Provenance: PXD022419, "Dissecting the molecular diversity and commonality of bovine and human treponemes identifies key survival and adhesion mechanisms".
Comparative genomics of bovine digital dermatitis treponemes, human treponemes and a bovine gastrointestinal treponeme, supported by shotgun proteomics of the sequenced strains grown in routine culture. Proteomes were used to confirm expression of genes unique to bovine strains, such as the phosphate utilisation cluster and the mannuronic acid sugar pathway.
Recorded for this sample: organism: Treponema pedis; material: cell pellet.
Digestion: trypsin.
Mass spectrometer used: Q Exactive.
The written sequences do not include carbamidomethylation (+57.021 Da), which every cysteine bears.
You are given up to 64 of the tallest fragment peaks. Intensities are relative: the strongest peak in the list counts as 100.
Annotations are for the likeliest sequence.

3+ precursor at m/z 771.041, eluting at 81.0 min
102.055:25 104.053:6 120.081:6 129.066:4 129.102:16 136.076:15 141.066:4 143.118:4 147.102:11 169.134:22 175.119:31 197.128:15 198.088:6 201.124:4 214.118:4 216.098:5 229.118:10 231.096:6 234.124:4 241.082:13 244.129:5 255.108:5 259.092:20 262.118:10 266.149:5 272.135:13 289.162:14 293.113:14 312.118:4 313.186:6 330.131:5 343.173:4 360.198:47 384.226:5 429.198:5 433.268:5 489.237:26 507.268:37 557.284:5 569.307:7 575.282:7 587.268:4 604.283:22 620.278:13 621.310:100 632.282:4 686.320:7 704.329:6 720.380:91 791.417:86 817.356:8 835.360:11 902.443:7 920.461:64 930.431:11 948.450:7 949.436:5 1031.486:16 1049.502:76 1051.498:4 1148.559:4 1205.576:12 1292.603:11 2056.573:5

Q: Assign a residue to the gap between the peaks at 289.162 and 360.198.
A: The difference is 71.036, which corresponds to alanine (A), residue mass 71.037.

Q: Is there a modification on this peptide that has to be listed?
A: No.

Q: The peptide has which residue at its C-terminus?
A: Residue: arginine (R).

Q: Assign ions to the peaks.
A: imm(E) (102.06) | imm(M) (104.05) | imm(F) (120.08) | b2 (129.07) | imm(Y) (136.08) | int. PV-CO (169.13) | y1 (175.12) | int. PV (197.13) | b3-H2O (198.09) | int. VE-CO (201.12) | int. VN (214.12) | b3 (216.10) | int. VE (229.12) | int. EE-CO (231.10) | int. NF-CO (234.12) | int. EE-H2O (241.08) | int. SGV (244.13) | int. EE (259.09) | int. NF (262.12) | y2-NH3 (272.14) | y2 (289.16) | int. YE (293.11) | int. EEA-H2O (312.12) | int. EEA (330.13) | y3-NH3 (343.17) | y3 (360.20) | int. VEEA (429.20) | int. PVYE (489.24) | y4 (507.27) | b6 (575.28) | y5-NH3 (604.28) | int. PVYEM (620.28) | y5 (621.31) | b7-H2O (686.32) | b7 (704.33) | y6 (720.38) | y7 (791.42) | b8-H2O (817.36) | b8 (835.36) | y8-H2O (902.44) | y8 (920.46) | b9-H2O (930.43) | b9 (948.45) | y9-H2O (1031.49) | y9 (1049.50) | y10 (1148.56)

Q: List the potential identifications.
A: AGSPVYEMLASGVEEAVNFANR (confidence 99%)

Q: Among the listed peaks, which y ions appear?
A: y1, y2, y3, y4, y5, y6, y7, y8, y9 and y10.